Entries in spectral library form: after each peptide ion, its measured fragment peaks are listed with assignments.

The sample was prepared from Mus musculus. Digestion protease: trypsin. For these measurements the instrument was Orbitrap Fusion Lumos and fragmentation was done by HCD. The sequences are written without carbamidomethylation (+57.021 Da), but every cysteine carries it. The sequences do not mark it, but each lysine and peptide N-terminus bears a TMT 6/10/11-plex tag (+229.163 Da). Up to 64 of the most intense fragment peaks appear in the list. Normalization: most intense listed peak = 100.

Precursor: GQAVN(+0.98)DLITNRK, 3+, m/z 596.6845
  1480.801  9
  1472.787  7
  1303.758  8 [y9 13C]
  1302.756  7 [y9]
  1203.688  21 [y8]
  1186.662  7 [y8-NH3]
  1088.660  10 [y7]
  1049.574  7
  1041.575  7 [b8]
  1039.537  14
  1038.538  9
  1035.529  10
  973.635  10 [y6]
  934.546  12
  933.545  9
  931.536  9
  928.493  30 [b7]
  877.462  7
  846.430  6
  843.525  9 [y5-NH3]
  830.446  12
  819.518  13
  818.518  7
  817.465  46
  815.960  42
  815.508  7
  815.460  11
  815.409  100 [b6]
  808.954  11
  807.449  11
  780.442  14
  747.467  9 [y4]
  743.421  6
  731.402  6
  730.441  45 [y4-NH3]
  716.395  29
  715.893  24
  700.382  44 [b5]
  687.903  8
  629.393  18 [y3-NH3]
  616.378  9
  602.850  31
  602.348  19 [y8++]
  591.014  11 [prec-NH3+++]
  588.298  9
  585.356  39 [b4]
  582.861  10
  582.344  6
  557.361  12 [a4]
  544.835  49 [y7++]
  515.350  8 [y2-NH3]
  512.813  18
  487.321  82 [y6++]
  486.287  58 [b3]
  464.287  17
  458.292  16 [a3]
  415.250  28 [b2]
  387.255  11 [a2]
  376.276  56 [y1]
  287.192  13 [b1]
  230.170  91 [tag ion]
  188.160  7
  178.207  6
  178.200  21
Certainty: 0.99

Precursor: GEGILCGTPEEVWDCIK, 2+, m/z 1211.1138
  1932.871  5 [b15]
  1835.888  10 [y13]
  1772.834  16 [b14]
  1754.824  5 [b14-H2O]
  1722.801  18 [y12]
  1657.806  6 [b13]
  1562.774  20 [y11]
  1505.751  7 [y10]
  1471.730  21 [b12]
  1443.728  7 [a12]
  1405.729  6
  1404.702  75 [y9]
  1386.689  4 [y9-H2O]
  1372.661  45 [b11]
  1344.670  10 [a11]
  1307.647  5 [y8]
  1250.586  4
  1243.618  16 [b10]
  1215.624  6 [a10]
  1202.106  15 [prec-H2O++]
  1189.102  4
  1178.607  17 [y7]
  1049.565  27 [y6]
  1017.523  79 [b8]
  999.513  17 [b8-H2O]
  989.528  47 [a8]
  973.498  21
  950.496  59 [y5]
  916.476  37 [b7]
  876.497  3
  859.454  39 [b6]
  831.460  22 [a6]
  825.467  5
  768.445  10
  764.418  40 [y4]
  756.320  9 [int(PEEVWD)]
  699.424  56 [b5]
  671.429  12 [a5]
  655.435  4
  649.391  100 [y3]
  603.403  4
  586.340  88 [b4]
  558.345  66 [a4]
  489.360  20 [y2]
  473.256  59 [b3]
  455.214  10 [int(PEEV)]
  445.261  6 [a3]
  424.219  5
  416.234  33 [b2]
  388.239  15 [a2]
  376.276  72 [y1]
  356.145  16 [int(PEE)]
  353.182  4
  325.187  5
  287.192  11 [b1]
  259.197  4 [a1]
  230.170  67 [tag ion]
  227.102  8 [int(PE)]
  188.160  6
  186.153  4
  178.202  43
  176.160  5
  173.150  5
  159.092  6 [W immonium]
Certainty: 0.99